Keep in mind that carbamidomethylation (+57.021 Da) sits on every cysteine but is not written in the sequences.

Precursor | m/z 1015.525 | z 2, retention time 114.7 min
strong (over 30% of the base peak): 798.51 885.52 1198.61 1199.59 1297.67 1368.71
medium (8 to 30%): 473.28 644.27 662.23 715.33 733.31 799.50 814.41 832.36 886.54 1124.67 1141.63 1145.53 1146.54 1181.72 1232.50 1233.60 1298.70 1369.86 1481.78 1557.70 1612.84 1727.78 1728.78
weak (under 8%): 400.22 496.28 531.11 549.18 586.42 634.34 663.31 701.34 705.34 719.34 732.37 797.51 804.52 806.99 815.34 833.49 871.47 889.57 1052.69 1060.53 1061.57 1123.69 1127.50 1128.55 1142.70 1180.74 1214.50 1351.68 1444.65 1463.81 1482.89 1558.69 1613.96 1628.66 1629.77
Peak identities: 473.28 -> y5, 586.42 -> y6, 701.34 -> y7, 798.51 -> y8, 885.52 -> y9, 1141.63 -> y11, 1198.61 -> y12, 1297.67 -> y13, 1368.71 -> y14, 1481.78 -> y15, 1612.84 -> y16, 806.99 -> y16 2+, 549.18 -> b5, 662.23 -> b6, 733.31 -> b7, 832.36 -> b8, 889.57 -> b9, 1145.53 -> b11, 1232.50 -> b12, 1444.65 -> b14, 1557.70 -> b15, 1628.66 -> b16, 1727.78 -> b17, 1123.69 -> y11-H2O, 1180.74 -> y12-H2O, 1351.68 -> y14-NH3, 1463.81 -> y15-H2O, 732.37 -> y15-H2O 2+, 400.22 -> b4-H2O, 531.11 -> b5-H2O, 644.27 -> b6-H2O, 715.33 -> b7-H2O, 814.41 -> b8-H2O, 871.47 -> b9-H2O, 1127.50 -> b11-H2O, 1128.55 -> b11-NH3, 1214.50 -> b12-H2O, 634.34 -> a6, 705.34 -> a7, 804.52 -> a8, 663.31 -> b6 M+1, 799.50 -> y8 M+1, 833.49 -> b8 M+1, 886.54 -> y9 M+1, 1142.70 -> y11 M+1, 1146.54 -> b11 M+1, 1199.59 -> y12 M+1, 1233.60 -> b12 M+1, 1298.70 -> y13 M+1, 1369.86 -> y14 M+1, 1482.89 -> y15 M+1, 1558.69 -> b15 M+1, 1613.96 -> y16 M+1, 1629.77 -> b16 M+1, 1728.78 -> b17 M+1
Proposed sequence: TCGVMIAVGQQSPDIAVGVK - 0.99
Modifications: only the fixed ones; Elemental formula: C86H148N24O28S2; Monoisotopic mass: 2029.0336 Da; Intensity explained: 94%; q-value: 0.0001; From protein: S-adenosylmethionine synthase (metK, Q6MPK2); Location: 89-108

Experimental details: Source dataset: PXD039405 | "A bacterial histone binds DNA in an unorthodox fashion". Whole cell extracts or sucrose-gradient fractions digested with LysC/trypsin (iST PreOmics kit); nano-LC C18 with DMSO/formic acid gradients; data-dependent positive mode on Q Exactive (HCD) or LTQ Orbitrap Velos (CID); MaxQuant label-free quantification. The sample: organism: Bdellovibrio bacteriovorus; material: cells; extract: sucrose gradient top fraction (soluble cytosolic proteins); method: LTQ Orbitrap Velos, CID, 120 min stepped gradient. The peptides come from proteins digested with trypsin. Fragmentation technique: CID. MS2 resolution: low (0.5 m/z tolerance).